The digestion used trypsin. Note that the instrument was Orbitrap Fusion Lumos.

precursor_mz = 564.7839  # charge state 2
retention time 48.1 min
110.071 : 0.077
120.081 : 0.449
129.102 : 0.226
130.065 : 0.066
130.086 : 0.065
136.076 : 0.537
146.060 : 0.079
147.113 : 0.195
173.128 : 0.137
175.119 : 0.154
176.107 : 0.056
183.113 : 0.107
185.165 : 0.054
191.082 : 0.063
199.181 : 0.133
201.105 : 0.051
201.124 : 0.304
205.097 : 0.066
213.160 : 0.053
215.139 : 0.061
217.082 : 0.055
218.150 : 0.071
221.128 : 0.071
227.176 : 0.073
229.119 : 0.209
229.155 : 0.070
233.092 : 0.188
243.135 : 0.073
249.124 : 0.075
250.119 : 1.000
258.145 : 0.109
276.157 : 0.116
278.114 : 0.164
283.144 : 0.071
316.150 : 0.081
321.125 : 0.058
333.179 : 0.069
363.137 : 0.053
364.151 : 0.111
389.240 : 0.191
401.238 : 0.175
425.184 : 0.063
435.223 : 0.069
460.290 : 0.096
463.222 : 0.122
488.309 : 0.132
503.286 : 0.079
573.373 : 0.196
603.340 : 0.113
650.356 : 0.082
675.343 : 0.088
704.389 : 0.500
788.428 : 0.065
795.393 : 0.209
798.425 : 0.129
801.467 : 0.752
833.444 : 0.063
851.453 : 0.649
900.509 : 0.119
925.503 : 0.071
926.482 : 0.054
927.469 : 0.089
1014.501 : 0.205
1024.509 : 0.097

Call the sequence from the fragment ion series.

The 2+ precursor ion, m/z 564.7839, has neutral mass 1127.553 Da.

For the y series, read from the C-terminus and start from water plus a proton (19.018):
y1 147.113: +128.095 = K
y2 276.157: +129.044 = E
y3 389.240: +113.083 = L/I
y4 488.309: +99.069 = V
y5 603.340: +115.031 = D
y6 704.389: +101.049 = T
y7 851.453: +147.064 = F
From the final y ion to the full peptide (MH+): 277.11 = possibly N + Y

b-ion series, N-terminus onward, starting at 1.007 (a proton):
b2 278.114: +277.107 = possibly N + Y
b3 425.184: +147.070 = F

These singly charged ions give only part of the sequence: [gap 277.107]FTDVLEK. Mass does not tell L from I, so L stands for either.

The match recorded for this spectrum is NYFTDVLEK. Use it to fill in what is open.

NY accounts for the 277.107 gap (calc. 277.106).
Whole peptide: calculated 1127.550 Da, measured 1127.553.

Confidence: 99%
Fragment matches:
120.081	imm(F)
129.102	y1-H2O+
130.086	y1-NH3+
136.076	imm(Y)
147.113	y1+
185.165	internal VL-CO
213.160	internal VL
215.139	internal LE-CO
217.082	internal TD
221.128	internal FT-CO
243.135	internal LE
249.124	internal FT
250.119	a2+
258.145	y2-H2O+
276.157	y2+
278.114	b2+
316.150	internal TDV
364.151	internal FTD
389.240	y3+
425.184	b3+
463.222	internal FTDV
488.309	y4+
603.340	y5+
704.389	y6+
833.444	y7-H2O+
851.453	y7+